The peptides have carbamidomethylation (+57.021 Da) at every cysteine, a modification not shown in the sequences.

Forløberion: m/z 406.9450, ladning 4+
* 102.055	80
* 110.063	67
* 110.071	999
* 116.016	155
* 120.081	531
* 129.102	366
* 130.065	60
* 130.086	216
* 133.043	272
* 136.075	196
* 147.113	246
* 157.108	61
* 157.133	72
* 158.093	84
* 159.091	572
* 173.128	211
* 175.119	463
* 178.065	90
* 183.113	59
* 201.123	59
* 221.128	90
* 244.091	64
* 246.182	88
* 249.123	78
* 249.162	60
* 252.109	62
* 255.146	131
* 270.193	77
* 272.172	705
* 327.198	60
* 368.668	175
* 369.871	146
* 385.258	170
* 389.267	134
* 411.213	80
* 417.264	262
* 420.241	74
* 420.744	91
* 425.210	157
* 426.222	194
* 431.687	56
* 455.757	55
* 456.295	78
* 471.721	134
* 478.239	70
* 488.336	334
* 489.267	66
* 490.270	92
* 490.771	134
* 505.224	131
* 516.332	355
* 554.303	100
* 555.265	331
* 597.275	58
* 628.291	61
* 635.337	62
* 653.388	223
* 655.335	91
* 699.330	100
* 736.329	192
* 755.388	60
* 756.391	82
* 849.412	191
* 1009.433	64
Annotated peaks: y1 175.12; y2 272.17; y3 385.26; y4 456.30; b4 478.24; b6 736.33; b6^2+ 368.67; b7 849.41; b7^2+ 425.21; b8 1009.43; b8^2+ 505.22; y1-18 157.11; y1-17 158.09; y2-17 255.15; immonium E 102.06; immonium H 110.07; immonium C(cam) 133.04
Potential peptides:
  KPDHEEICCAIPR	0.99
PTMs: only the fixed ones; Mass error: +0.7 ppm; Intensity explained: 37%; Protein: Splicing factor 3b, subunit 3, putative (TGME49_230960, A0A125YIG4); Location: 261-273; Neutral mass: 1623.751 Da
Likely also present: RLFVHWASHNEVK, charge 4, m/z 406.47; its peaks: y1 147.11; y2 246.18; b2 270.19; b3 417.26; y4 489.27; b4 516.33; b5 653.39

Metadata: Origin (species): Toxoplasma gondii ME49. Sample conditions: strain: ME49; extract: in-gel tryptic digest. The sample was digested using trypsin. Note that the instrument was Orbitrap Eclipse.